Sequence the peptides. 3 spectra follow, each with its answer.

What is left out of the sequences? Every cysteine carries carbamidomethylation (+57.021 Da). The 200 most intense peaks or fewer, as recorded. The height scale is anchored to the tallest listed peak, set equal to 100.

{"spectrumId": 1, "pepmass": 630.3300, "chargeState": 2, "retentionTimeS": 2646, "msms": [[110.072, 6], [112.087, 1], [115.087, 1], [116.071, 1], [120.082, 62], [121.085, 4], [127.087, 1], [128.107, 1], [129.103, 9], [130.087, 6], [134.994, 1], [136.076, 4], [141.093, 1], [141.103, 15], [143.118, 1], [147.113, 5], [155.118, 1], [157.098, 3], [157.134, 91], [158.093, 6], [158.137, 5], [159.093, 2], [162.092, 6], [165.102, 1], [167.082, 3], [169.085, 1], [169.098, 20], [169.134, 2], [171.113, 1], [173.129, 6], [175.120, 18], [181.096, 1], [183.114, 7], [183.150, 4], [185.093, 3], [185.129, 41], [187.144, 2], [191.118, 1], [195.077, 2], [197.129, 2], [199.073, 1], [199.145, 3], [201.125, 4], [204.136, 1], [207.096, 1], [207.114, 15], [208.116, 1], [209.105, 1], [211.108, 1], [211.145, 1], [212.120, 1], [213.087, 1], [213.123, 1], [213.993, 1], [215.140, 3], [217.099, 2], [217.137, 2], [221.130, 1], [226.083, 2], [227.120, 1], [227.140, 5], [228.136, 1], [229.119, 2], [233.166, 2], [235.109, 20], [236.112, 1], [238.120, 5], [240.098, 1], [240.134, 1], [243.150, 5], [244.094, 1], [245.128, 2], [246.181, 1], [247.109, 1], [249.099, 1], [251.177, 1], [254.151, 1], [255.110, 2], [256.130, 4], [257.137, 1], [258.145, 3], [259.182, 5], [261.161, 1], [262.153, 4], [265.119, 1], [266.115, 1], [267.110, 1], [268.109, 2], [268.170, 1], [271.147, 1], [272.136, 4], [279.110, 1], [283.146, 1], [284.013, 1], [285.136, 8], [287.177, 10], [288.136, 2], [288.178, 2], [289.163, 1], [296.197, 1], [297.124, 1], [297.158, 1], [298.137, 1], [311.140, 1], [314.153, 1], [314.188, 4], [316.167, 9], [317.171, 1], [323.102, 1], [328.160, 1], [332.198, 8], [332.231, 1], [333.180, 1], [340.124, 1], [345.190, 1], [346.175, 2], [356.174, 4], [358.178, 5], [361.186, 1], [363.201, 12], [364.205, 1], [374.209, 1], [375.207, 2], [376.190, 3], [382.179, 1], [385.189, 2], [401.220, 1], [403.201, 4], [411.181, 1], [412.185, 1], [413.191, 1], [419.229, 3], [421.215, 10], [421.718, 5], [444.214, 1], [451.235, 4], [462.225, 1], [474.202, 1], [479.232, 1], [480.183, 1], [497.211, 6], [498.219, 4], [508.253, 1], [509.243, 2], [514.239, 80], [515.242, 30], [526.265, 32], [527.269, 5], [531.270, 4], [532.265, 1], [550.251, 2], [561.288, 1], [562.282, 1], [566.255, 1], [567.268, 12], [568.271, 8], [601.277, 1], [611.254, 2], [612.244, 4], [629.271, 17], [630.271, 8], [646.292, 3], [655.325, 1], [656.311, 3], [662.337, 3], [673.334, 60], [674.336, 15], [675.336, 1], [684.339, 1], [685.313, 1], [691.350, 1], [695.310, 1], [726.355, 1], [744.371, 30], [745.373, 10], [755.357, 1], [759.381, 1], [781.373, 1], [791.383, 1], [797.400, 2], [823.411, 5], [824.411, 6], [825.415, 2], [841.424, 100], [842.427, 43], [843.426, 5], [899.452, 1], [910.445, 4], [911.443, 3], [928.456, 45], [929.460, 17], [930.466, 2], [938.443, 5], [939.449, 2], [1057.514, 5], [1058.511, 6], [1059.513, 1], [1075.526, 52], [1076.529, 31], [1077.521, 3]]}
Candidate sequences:
#1 AIFSPAFYTSR (0.99)
Formula: C60H86N14O16
Bond coverage: 9 of 10
Precursor neutral mass: 1258.645 Da
Peak assignments: y1+ = 175.120 | y2+ = 262.153 | y3+ = 363.201 | y4+ = 526.265 | y5+ = 673.334 | y6+ = 744.371 | y7+ = 841.424 | y7++ = 421.215 | y8+ = 928.456 | y9+ = 1075.526 | b2+ = 185.129 | b3+ = 332.198 | b4+ = 419.229 | y1-NH3+ = 158.093 | y2-NH3+ = 245.128 | y3-H2O+ = 345.190 | y3-NH3+ = 346.175 | y4-H2O+ = 508.253 | y4-NH3+ = 509.243 | y5-H2O+ = 655.325 | y5-NH3+ = 656.311 | y6-H2O+ = 726.355 | y7-H2O+ = 823.411 | y8-H2O+ = 910.445 | y9-H2O+ = 1057.514 | b3-H2O+ = 314.188 | b4-H2O+ = 401.220 | a2+ = 157.134 | internal PA-CO = 141.103 | internal SP-CO = 157.098 | internal SP-H2O = 167.082 | internal PA = 169.098 | internal SP = 185.093 | internal FS-CO = 207.114 | internal FS-H2O = 217.099 | internal IF-CO = 233.166 | internal FS = 235.109 | internal SPA-H2O = 238.120 | internal YT-H2O = 247.109 | internal SPA = 256.130 | internal IF = 261.161 | internal YT = 265.119 | internal FY-CO = 283.146 | internal FY = 311.140 | internal PAF = 316.167 | internal AFY = 382.179 | internal FSPA = 403.201 | internal FYT = 412.185 | internal PAFY = 479.232 | immonium R-NH3 = 112.087 | immonium F = 120.082 | immonium Y = 136.076 | immonium F isotope = 121.085 | a2+ isotope = 158.137 | internal FS-CO isotope = 208.116 | internal FS isotope = 236.112 | internal PAF isotope = 317.171 | y3+ isotope = 364.205 | y7++ isotope = 421.718 | y4+ isotope = 527.269 | y5+ isotope = 674.336 | y5+ 2nd isotope = 675.336 | y6+ isotope = 745.373 | y7+ isotope = 842.427 | y7+ 2nd isotope = 843.426 | y8-H2O+ isotope = 911.443 | y8+ isotope = 929.460 | y8+ 2nd isotope = 930.466 | y9-H2O+ isotope = 1058.511 | y9-H2O+ 2nd isotope = 1059.513 | y9+ isotope = 1076.529

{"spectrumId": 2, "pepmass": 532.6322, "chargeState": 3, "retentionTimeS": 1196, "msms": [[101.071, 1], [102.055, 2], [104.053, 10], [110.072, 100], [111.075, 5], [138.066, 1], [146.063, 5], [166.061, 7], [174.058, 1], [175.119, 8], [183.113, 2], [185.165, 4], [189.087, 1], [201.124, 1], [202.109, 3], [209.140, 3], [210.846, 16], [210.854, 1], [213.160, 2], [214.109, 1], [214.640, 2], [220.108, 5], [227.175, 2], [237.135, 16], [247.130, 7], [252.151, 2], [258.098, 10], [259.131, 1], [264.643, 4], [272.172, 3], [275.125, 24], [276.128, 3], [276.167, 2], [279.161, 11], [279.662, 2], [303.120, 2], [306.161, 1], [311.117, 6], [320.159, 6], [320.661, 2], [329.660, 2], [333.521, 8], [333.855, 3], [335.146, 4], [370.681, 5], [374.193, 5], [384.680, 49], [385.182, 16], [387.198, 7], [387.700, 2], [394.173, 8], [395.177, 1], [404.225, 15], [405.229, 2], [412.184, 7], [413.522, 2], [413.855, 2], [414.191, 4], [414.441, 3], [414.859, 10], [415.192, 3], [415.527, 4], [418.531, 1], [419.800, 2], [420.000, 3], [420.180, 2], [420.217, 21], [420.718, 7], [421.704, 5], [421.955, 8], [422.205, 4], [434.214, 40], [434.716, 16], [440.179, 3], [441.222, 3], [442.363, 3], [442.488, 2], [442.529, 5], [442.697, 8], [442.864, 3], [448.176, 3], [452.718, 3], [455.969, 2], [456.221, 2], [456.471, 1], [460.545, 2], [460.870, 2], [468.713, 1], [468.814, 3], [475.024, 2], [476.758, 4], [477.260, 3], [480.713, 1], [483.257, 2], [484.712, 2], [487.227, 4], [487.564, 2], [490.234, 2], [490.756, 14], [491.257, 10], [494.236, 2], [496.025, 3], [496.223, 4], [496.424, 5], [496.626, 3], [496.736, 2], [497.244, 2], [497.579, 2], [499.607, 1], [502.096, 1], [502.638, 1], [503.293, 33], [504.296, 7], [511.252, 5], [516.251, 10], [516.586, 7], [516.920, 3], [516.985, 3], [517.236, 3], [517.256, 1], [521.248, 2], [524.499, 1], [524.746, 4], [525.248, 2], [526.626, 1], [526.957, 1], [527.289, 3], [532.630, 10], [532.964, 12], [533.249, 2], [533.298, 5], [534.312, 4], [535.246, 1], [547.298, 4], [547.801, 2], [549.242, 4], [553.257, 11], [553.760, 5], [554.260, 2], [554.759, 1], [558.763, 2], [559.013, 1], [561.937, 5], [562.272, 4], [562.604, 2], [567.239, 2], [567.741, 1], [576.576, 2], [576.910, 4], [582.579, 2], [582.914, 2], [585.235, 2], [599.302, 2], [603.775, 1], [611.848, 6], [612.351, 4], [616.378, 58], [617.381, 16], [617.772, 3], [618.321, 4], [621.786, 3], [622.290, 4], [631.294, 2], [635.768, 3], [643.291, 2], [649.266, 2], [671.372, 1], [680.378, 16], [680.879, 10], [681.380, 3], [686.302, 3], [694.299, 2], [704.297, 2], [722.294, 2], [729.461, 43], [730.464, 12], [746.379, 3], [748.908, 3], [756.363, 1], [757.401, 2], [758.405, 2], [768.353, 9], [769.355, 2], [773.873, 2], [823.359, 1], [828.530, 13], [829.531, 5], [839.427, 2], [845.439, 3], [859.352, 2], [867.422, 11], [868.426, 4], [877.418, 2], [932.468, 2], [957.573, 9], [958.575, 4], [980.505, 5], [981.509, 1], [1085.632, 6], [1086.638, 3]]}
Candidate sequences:
#1 VHHHQEVILVQTR (0.99)
Formula: C70H114N24O19
Bond coverage: 12 of 12
Precursor neutral mass: 1594.875 Da
Peak assignments: y1+ = 175.119 | y2+ = 276.167 | y3+ = 404.225 | y4+ = 503.293 | y4++ = 252.151 | y5+ = 616.378 | y6+ = 729.461 | y7+ = 828.530 | y8+ = 957.573 | y9+ = 1085.632 | y10++ = 611.848 | y11++ = 680.378 | y12++ = 748.908 | y12+++ = 499.607 | b2+ = 237.135 | b3+ = 374.193 | b4+ = 511.252 | b5++ = 320.159 | b6+ = 768.353 | b6++ = 384.680 | b7+ = 867.422 | b7++ = 434.214 | b8+ = 980.505 | b8++ = 490.756 | b9++ = 547.298 | y3-NH3+ = 387.198 | y9-H2O++ = 534.312 | y11-H2O++ = 671.372 | b5-NH3+ = 622.290 | a2+ = 209.140 | a4+ = 483.257 | a7+ = 839.427 | parent-H2O+++ = 526.626 | parent+++ = 532.630 | internal VI-CO = 185.165 | internal VI = 213.160 | internal IL = 227.175 | internal HH-CO = 247.130 | internal HH = 275.125 | internal HHH = 412.184 | internal HQEV = 494.236 | immonium Q = 101.071 | immonium E = 102.055 | immonium H = 110.072 | immonium H isotope = 111.075 | internal HH isotope = 276.128 | b5++ isotope = 320.661 | b6++ isotope = 385.182 | y3+ isotope = 405.229 | b7++ isotope = 434.716 | b8++ isotope = 491.257 | y4+ isotope = 504.296 | parent-H2O+++ isotope = 526.957 | parent+++ isotope = 532.964 | parent+++ 2nd isotope = 533.298 | b9++ isotope = 547.801 | y10++ isotope = 612.351 | y5+ isotope = 617.381 | y11++ isotope = 680.879 | y11++ 2nd isotope = 681.380 | y6+ isotope = 730.464 | b6+ isotope = 769.355 | y7+ isotope = 829.531 | b7+ isotope = 868.426 | y8+ isotope = 958.575 | b8+ isotope = 981.509 | y9+ isotope = 1086.638

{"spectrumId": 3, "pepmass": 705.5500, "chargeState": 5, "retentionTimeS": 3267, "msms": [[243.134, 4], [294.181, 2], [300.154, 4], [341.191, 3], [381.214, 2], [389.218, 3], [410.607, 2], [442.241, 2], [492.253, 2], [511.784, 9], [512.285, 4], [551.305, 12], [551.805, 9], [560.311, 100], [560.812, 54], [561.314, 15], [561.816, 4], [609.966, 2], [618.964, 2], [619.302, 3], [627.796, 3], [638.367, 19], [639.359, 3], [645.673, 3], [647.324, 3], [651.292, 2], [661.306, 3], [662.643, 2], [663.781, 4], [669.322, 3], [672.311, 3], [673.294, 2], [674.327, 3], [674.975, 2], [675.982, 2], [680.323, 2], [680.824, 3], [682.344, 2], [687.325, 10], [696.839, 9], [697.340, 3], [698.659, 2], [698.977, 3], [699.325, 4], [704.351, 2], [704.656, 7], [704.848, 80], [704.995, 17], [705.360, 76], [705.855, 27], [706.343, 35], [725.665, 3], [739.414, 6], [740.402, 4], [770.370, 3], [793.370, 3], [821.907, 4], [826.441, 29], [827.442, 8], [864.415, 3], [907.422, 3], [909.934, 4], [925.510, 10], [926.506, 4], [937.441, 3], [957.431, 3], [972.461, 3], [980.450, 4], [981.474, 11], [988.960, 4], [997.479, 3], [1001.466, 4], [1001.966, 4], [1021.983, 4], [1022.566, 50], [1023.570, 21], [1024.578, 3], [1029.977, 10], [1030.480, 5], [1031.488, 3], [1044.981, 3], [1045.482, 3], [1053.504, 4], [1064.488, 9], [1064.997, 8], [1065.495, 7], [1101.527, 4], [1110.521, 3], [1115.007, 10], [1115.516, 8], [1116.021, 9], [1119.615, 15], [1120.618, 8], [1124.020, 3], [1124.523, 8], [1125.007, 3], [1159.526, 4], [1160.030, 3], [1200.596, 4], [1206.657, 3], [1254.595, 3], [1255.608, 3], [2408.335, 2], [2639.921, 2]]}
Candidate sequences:
#1 ADLECSSPYKPRPPQSSTGSTASPPVSTPVTGHK (0.90)
Formula: C150H239N43O53S
Bond coverage: 14 of 33
Precursor neutral mass: 3522.714 Da
Peak assignments: y3+ = 341.191 | y4+ = 442.241 | y6+ = 638.367 | y7+ = 739.414 | y8+ = 826.441 | y9+ = 925.510 | y10+ = 1022.566 | y10++ = 511.784 | y11+ = 1119.615 | y11++ = 560.311 | y12+ = 1206.657 | b3+ = 300.154 | b16++ = 907.422 | b18++ = 1001.466 | b19++ = 1029.977 | b21++ = 1124.020 | b22++ = 1159.526 | y11-H2O++ = 551.305 | b20-H2O++ = 1064.488 | b21-H2O++ = 1115.007 | internal LE = 243.134 | internal PPV = 294.181 | internal SPPV = 381.214 | internal PYK = 389.218 | internal PVTGH = 492.253 | y10++ isotope = 512.285 | y11-H2O++ isotope = 551.805 | y11++ isotope = 560.812 | y11++ 2nd isotope = 561.314 | y11++ 3rd isotope = 561.816 | y8+ isotope = 827.442 | y9+ isotope = 926.506 | b18++ isotope = 1001.966 | y10+ isotope = 1023.570 | y10+ 2nd isotope = 1024.578 | b19++ isotope = 1030.480 | b20-H2O++ isotope = 1064.997 | b20-H2O++ 2nd isotope = 1065.495 | b21-H2O++ isotope = 1115.516 | b21-H2O++ 2nd isotope = 1116.021 | y11+ isotope = 1120.618 | b22++ isotope = 1160.030

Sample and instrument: Species of origin: Homo sapiens. Fragmentation | HCD.